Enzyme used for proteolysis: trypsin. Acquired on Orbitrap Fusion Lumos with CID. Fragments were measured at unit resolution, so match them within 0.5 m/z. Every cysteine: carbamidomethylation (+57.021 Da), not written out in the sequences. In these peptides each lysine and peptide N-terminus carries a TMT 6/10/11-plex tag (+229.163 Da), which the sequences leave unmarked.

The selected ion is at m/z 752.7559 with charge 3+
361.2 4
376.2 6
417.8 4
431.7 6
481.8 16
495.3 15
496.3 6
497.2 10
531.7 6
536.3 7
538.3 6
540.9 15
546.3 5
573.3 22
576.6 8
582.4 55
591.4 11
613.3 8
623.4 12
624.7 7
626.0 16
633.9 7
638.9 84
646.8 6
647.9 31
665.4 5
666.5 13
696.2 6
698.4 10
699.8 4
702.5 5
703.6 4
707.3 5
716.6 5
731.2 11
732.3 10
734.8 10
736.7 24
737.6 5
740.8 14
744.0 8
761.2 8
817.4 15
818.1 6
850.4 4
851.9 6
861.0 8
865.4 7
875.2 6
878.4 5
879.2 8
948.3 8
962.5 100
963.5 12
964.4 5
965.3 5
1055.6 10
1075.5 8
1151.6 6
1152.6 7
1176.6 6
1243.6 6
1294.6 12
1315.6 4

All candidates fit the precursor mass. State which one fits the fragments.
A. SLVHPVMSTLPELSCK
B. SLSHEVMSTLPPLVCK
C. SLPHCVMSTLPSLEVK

A
How many b and y ions does each candidate match? 21 for A, 6 for B and 3 for C.

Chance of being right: 99%
Fragment annotation: 376.2 (y1); 536.3 (y2); 623.4 (y3); 736.7 (y4); 865.4 (y5); 962.5 (y6); 481.8 (y6 2+); 1075.5 (y7); 1176.6 (y8); 666.5 (b4); 497.2 (b7 2+); 540.9 (b8 2+); 591.4 (b9 2+); 1294.6 (b10); 647.9 (b10 2+); 761.2 (b12 2+); 817.4 (b13 2+); 861.0 (b14 2+); 582.4 (b9-H2O 2+); 638.9 (b10-H2O 2+); 737.6 (y4 M+1); 963.5 (y6 M+1)